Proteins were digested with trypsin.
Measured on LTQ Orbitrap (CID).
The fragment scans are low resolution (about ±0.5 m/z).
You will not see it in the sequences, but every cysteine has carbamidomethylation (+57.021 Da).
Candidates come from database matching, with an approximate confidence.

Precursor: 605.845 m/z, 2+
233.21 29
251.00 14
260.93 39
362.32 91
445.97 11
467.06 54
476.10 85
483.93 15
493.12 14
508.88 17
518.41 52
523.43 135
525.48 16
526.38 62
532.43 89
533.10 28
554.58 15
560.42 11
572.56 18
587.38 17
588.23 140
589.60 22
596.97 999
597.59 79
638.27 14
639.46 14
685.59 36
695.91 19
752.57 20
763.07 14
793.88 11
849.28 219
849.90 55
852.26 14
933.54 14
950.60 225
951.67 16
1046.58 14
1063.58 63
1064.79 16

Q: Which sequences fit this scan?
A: {"IFTPLLHQIE": "99%"}

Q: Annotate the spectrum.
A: 596.97 is p-H2O++, 950.60 is y8 or b8, 849.28 is y7, 523.43 is b9-H2O++, 362.32 is b3, 532.43 is b9++, 476.10 is y8++ or b8++, 1063.58 is b9, 526.38 is y4, 685.59 is b6, 233.21 is a2